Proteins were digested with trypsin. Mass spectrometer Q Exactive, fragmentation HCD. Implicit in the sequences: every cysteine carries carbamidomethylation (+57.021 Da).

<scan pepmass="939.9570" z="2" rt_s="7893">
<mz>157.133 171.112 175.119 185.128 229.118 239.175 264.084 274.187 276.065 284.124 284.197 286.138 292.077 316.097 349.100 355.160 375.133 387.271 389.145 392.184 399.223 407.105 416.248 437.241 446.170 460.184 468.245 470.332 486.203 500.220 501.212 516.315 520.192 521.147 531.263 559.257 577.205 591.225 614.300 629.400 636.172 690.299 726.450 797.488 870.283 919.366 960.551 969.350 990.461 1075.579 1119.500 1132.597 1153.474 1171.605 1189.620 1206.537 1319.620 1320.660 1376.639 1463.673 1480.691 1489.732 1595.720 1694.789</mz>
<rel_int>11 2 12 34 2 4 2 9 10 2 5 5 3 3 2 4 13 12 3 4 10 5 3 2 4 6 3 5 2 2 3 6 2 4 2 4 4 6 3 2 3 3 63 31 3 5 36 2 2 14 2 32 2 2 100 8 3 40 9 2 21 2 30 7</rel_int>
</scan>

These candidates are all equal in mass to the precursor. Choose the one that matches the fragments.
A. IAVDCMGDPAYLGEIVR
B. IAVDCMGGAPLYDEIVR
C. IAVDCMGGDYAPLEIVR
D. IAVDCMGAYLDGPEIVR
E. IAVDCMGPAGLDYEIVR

IAVDCMGGDYAPLEIVR, option C.

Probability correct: 0.99
Interpreted peaks:
ion	m/z
a2	157.133
AV internal	171.112
y1	175.119
b2	185.128
CM-CO internal	264.084
y2	274.187
DC internal	276.065
b3	284.197
AVD internal	286.138
CM internal	292.077
CMG internal	349.100
VDC internal	375.133
y3	387.271
b4	399.223
DCM internal	407.105
AVDC internal	446.170
y4	516.315
a5	531.263
b5	559.257
y5	629.400
b6	690.299
y6	726.450
y7	797.488
b9	919.366
y8	960.551
y9	1075.579
y10	1132.597
b11	1153.474
y11-H2O	1171.605
y11	1189.620
y12	1320.660
y13-NH3	1463.673
y13	1480.691
y14	1595.720
y15	1694.789